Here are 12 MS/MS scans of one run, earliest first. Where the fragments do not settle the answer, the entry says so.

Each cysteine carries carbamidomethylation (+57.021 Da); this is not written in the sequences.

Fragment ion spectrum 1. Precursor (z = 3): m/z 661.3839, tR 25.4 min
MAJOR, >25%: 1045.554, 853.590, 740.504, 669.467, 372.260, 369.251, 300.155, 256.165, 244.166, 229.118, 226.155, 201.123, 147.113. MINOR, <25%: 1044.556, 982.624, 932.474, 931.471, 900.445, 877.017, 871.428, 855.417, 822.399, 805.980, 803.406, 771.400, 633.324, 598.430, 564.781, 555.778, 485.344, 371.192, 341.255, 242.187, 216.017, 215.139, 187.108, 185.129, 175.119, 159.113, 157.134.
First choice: VEAAKEENKELAALIKPK with an M+1 precursor (99%)
Elemental formula: C88H153N23O28; Protein's organism: Echinococcus multilocularis
Peak annotations:
147.113 y1
244.166 y2
372.260 y3
485.344 y4
598.430 y5
669.467 y6
740.504 y7
853.590 y8
982.624 y9
805.980 y14²⁺
877.017 y16²⁺
229.118 b2
300.155 b3
371.192 b4
564.781 b10²⁺
226.155 y2-H2O
555.778 b10-H2O²⁺
201.123 a2
157.134 int(LA-CO)
185.129 int(LA)
242.187 int(IK)
256.165 int(LAA)
369.251 int(LAAL)

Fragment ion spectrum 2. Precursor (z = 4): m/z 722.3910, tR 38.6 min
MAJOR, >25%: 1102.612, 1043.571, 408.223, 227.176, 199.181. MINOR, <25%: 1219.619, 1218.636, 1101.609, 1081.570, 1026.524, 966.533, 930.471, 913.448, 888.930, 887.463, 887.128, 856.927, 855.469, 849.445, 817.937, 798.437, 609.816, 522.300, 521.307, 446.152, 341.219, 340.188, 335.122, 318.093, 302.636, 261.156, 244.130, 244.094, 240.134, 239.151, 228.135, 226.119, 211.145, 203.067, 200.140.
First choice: LLDSDQKPLEISISKHDFGQILFNK with an M+1 precursor (90%)
Elemental formula: C131H209N33O40; Protein's organism: Echinococcus multilocularis
Peak annotations:
261.156 y2
408.223 y3
521.307 y4
966.533 y8
1081.570 y9
1218.636 y10
609.816 y10²⁺
1043.571 y18²⁺
887.128 y23³⁺
227.176 b2
244.130 y2-NH3
199.181 a2
203.067 int(DS)
211.145 int(PL)
244.094 int(DQ)
318.093 int(DSD)
340.188 int(PLE)
446.152 int(DSDQ)
887.463 y23³⁺ isotope

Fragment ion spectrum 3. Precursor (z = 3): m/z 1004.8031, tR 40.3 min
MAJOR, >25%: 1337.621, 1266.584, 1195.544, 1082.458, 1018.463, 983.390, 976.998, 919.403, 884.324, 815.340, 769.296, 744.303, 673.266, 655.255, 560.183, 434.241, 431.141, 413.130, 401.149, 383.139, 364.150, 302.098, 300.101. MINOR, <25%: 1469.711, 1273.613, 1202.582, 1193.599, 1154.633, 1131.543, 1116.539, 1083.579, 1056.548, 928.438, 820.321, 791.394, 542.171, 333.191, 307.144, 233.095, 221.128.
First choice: EGMTFDVYDPSSLVFEHHKLEDTWK with an M+2 precursor (90%)
Elemental formula: C137H196N32O43S; Protein's organism: Echinococcus multilocularis
Peak annotations:
333.191 y2
434.241 y3
791.394 y6
1056.548 y8
1193.599 y9
1469.711 y11
976.998 y16²⁺
300.101 b3-H2O
401.149 b4-H2O

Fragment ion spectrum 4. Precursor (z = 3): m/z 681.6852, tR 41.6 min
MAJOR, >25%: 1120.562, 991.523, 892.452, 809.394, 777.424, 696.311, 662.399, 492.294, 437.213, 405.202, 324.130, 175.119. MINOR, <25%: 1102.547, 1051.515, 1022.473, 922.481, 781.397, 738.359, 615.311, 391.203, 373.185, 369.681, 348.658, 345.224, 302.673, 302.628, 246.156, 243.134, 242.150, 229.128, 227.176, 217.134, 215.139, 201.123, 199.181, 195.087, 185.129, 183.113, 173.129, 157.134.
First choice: GHEIPFGALEVDDGIFVAR with an M+1 precursor (99%)
Elemental formula: C93H140N24O28; Protein's organism: Echinococcus multilocularis
Peak annotations:
175.119 y1
246.156 y2
345.224 y3
492.294 y4
662.399 y6
777.424 y7
892.452 y8
991.523 y9
1120.562 y10
195.087 b2
324.130 b3
437.213 b4
738.359 b7
369.681 b7²⁺
809.394 b8
405.202 b8²⁺
922.481 b9
1051.515 b10
229.128 y2-NH3
1102.547 y10-H2O
781.397 a8
157.134 int(AL-CO)
185.129 int(AL)
215.139 int(EI-CO)
242.150 int(GAL)
243.134 int(EI)
373.185 int(PFGA)
615.311 int(PFGALE)

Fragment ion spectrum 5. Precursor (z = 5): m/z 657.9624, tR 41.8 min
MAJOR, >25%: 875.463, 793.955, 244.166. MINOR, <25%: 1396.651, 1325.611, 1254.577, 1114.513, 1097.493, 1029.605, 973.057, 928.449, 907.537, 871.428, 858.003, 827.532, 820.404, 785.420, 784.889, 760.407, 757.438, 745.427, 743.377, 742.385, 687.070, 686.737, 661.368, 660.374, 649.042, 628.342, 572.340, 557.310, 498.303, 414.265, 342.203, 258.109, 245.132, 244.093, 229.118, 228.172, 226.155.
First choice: TAIRDANEGADIIMVKPGITYLDVIANVRR with an M+1 precursor (90%)
Elemental formula: C143H242N42O44S; Protein's organism: Echinococcus multilocularis
Peak annotations:
414.265 y7²⁺
660.374 y11²⁺
745.427 y13²⁺
793.955 y14²⁺
858.003 y15²⁺
572.340 y15³⁺
907.537 y16²⁺
973.057 y17²⁺
649.042 y17³⁺
1029.605 y18²⁺
686.737 y18³⁺
557.310 b5
628.342 b6
742.385 b7
871.428 b8
928.449 b9
1114.513 b11
1097.493 b11-NH3
226.155 int(KP)
228.172 int(VK)
229.118 int(DI)
244.093 int(NE)
245.132 int(IM)
258.109 int(EGA)
342.203 int(DII)
687.070 y18³⁺ isotope

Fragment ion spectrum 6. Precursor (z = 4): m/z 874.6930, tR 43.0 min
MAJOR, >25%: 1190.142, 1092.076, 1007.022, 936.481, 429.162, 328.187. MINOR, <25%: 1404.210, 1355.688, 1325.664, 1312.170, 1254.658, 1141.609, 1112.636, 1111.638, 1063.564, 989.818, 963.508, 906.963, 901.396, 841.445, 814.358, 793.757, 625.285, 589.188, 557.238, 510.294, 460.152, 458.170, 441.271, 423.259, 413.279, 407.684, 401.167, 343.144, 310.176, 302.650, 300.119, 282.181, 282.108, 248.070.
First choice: EVVISCPSDEPVGLSLMSLRPTLLSPAHSCSR with an M+1 precursor (99%)
Elemental formula: C148H248N42O49S3; Protein's organism: Echinococcus multilocularis
Peak annotations:
814.358 y7
407.684 y7²⁺
901.396 y8
1325.664 y12
841.445 y15²⁺
906.963 y16²⁺
963.508 y17²⁺
1007.022 y18²⁺
1063.564 y19²⁺
1092.076 y20²⁺
1141.609 y21²⁺
1190.142 y22²⁺
793.757 y22³⁺
1254.658 y23²⁺
1312.170 y24²⁺
1355.688 y25²⁺
1404.210 y26²⁺
936.481 y26³⁺
989.818 y27³⁺
328.187 b3
441.271 b4
310.176 b3-H2O
423.259 b4-H2O
510.294 b5-H2O
413.279 a4
248.070 int(SC)
282.108 int(PSD-H2O)
300.119 int(PSD)
429.162 int(PSDE)
460.152 int(CPSD)
625.285 int(PSDEPV)

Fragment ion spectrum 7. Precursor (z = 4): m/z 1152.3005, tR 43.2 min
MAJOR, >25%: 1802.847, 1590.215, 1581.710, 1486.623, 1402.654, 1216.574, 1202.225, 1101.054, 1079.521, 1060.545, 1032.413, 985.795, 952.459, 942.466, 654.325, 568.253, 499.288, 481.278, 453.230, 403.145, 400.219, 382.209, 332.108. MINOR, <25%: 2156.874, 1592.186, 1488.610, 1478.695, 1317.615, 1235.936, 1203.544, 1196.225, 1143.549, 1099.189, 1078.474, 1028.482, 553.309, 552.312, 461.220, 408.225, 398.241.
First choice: AQVTVASEDVPNTLPEAEKLLQDHEQFKPEIDGYEDDFMR with an M+2 precursor (55%); or another sequence or form (45%)
Peak annotations:
453.230 y3
568.253 y4
1032.413 y8
1486.623 y12
1078.474 y17²⁺
1590.215 y26²⁺
1802.847 y30²⁺
1202.225 y30³⁺
400.219 b4
499.288 b5
1581.710 y26-NH3²⁺
382.209 b4-H2O
481.278 b5-H2O
552.312 b6-H2O
1079.521 b11-H2O
332.108 int(SED)
403.145 int(ASED)

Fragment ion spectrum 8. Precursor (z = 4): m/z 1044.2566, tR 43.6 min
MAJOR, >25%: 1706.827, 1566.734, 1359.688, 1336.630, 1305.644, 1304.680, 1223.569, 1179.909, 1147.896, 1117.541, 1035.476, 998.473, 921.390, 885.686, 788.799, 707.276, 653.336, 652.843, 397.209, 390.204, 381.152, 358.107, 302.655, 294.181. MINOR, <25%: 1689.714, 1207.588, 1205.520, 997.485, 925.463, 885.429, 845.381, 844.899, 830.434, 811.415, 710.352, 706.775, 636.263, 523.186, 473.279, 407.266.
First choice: IFEMDPPVLGMGTLVSHDPYGIDLKLEHFHCYNEAK with an M+1 precursor (60%); or another sequence or form (40%)
Peak annotations:
921.390 y7
1205.520 y9
844.899 y13²⁺
1117.541 y18²⁺
1336.630 y22²⁺
1179.909 y31³⁺
390.204 b3
636.263 b5
294.181 int(PPV)
407.266 int(PPVL)
523.186 int(FEMD)

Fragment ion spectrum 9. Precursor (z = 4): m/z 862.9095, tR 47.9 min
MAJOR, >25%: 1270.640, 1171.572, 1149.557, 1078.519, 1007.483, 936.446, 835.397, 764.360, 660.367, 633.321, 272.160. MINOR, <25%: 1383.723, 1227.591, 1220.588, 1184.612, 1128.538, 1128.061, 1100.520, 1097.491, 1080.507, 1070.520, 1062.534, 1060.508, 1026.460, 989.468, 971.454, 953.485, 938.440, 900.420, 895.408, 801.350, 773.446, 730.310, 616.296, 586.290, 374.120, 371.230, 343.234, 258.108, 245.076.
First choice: SLAVSDVYHQAVIDVDEEGAEAAAATAMPMMVR with an M+1 precursor (90%)
Elemental formula: C146H235N39O51S3
Peak annotations:
633.321 y5
764.360 y6
835.397 y7
936.446 y8
1007.483 y9
1078.519 y10
1149.557 y11
1220.588 y12
272.160 b3
371.230 b4
1171.572 b11
586.290 b11²⁺
1270.640 b12
1383.723 b13
616.296 y5-NH3
989.468 y9-H2O
1060.508 y10-H2O
343.234 a4
245.076 int(DE)
258.108 int(EGA)
374.120 int(DEE)

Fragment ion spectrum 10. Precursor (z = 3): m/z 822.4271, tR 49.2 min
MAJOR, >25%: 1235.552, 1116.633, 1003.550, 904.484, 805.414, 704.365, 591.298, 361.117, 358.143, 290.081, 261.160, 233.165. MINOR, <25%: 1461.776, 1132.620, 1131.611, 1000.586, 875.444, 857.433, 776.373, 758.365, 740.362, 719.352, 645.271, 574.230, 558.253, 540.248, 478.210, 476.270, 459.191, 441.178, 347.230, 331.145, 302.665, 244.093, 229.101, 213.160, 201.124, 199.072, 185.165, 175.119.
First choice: FLCGLGAGVCEAILVVTPMETVK with an M+1 precursor (99%)
Elemental formula: C109H182N26O32S3; Protein's organism: Echinococcus multilocularis
Peak annotations:
347.230 y3
476.270 y4
704.365 y6
805.414 y7
904.484 y8
1003.550 y9
1116.633 y10
261.160 b2
478.210 b4
591.298 b5
719.352 b7
776.373 b8
875.444 b9
1235.552 b12
758.365 b8-H2O
857.433 b9-H2O
233.165 a2
185.165 int(LV-CO)
201.124 int(VT)
213.160 int(LV)
229.101 int(PM)
290.081 int(CE)
331.145 int(LCG)
358.143 int(PME)
361.117 int(CEA)
459.191 int(TPME)

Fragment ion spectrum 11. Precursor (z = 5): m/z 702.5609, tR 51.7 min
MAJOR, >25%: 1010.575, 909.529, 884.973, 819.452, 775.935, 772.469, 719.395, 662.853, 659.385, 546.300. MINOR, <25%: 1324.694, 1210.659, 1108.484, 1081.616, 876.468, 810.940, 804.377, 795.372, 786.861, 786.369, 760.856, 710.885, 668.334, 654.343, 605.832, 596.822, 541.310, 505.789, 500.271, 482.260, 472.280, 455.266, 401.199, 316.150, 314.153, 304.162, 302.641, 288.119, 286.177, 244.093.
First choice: LATDVLNDWSHNATSLMSLINEATHLINKER with an M+2 precursor (90%)
Elemental formula: C151H244N44O50S; Protein's organism: Echinococcus multilocularis
Peak annotations:
304.162 y2
546.300 y4
659.385 y5
772.469 y6
909.529 y7
455.266 y7²⁺
1010.575 y8
505.789 y8²⁺
1081.616 y9
541.310 y9²⁺
1210.659 y10
605.832 y10²⁺
1324.694 y11
662.853 y11²⁺
719.395 y12²⁺
775.935 y13²⁺
819.452 y14²⁺
884.973 y15²⁺
286.177 b3
401.199 b4
500.271 b5
596.822 y10-H2O²⁺
654.343 y11-NH3²⁺
710.885 y12-NH3²⁺
810.940 y14-NH3²⁺
876.468 y15-NH3²⁺
482.260 b5-H2O
760.856 b14-H2O²⁺
804.377 b15-H2O²⁺
472.280 a5
244.093 int(NE)
288.119 int(ATD)
316.150 int(TDV)

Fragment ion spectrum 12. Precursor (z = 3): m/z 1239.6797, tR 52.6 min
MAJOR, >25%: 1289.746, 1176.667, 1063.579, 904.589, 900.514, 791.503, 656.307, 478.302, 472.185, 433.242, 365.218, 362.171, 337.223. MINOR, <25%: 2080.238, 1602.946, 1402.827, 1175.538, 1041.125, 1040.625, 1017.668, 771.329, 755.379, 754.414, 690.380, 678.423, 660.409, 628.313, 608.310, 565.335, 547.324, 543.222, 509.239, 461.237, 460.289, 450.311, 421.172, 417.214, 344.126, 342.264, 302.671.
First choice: FVDVFGTDPDMQALVPGPILSLLLLYPLTENAKK with an M+2 precursor (90%)
Elemental formula: C174H276N38O49S; Protein's organism: Echinococcus multilocularis
Peak annotations:
460.289 y4
690.380 y6
900.514 y8
1063.579 y9
1176.667 y10
1289.746 y11
1402.827 y12
1602.946 y14
2080.238 y19
1040.625 y19²⁺
362.171 b3
461.237 b4
608.310 b5
433.242 a4
344.126 int(PDM)
365.218 int(PGPI)
421.172 int(FGTD)
472.185 int(PDMQ)
478.302 int(PGPIL)
543.222 int(PDMQA)
565.335 int(PGPILS)
656.307 int(PDMQAL)
1041.125 y19²⁺ isotope

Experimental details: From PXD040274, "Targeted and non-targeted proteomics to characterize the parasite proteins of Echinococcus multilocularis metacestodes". The origin of the sample is Echinococcus multilocularis. Sample conditions: material: metacestode vesicle tissue; method: nanoLC C18, Q Exactive, data-dependent label-free. Digestion: trypsin. Fragmented by HCD.